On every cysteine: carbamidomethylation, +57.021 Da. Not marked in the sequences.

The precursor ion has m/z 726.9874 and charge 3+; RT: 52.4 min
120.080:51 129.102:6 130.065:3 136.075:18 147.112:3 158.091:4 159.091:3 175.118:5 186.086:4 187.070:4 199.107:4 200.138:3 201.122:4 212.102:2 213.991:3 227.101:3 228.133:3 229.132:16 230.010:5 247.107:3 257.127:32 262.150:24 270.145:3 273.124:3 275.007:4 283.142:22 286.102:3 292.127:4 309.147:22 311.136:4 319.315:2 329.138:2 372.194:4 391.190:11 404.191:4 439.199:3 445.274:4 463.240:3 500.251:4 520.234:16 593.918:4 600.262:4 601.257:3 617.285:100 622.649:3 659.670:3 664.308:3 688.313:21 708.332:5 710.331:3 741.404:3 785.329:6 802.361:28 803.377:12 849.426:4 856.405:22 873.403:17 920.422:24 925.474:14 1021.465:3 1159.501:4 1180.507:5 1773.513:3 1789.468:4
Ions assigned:
175.118  y1
262.150  y2
391.190  y3
520.234  y4
617.285  y5
309.147  y5^2+
802.361  y7
873.403  y8
311.136  b2
439.199  b3
158.091  y1-NH3
600.262  y5-NH3
785.329  y7-NH3
708.332  b6-H2O
283.142  a2
186.086  internal-AN
199.107  internal-PE-CO
227.101  internal-PE
292.127  internal-YQ
404.191  internal-FANA
120.080  immonium F
136.075  immonium Y
Putative peptide: FYQTSVESTDFANAPEESR isolated at M+1 [high, 90%]
Mods: none
Elemental formula: C94H136N24O36
Matched intensity: 58%
From protein: Serpin B4 (SERPINB4, P48594)
Organism: Homo sapiens
Residues the ladder does not order: F1-Y2, T4-F11, N13-A14

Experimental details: The biological material was derived from Homo sapiens. Digestion protease: trypsin. MS2 fragmentation method: HCD.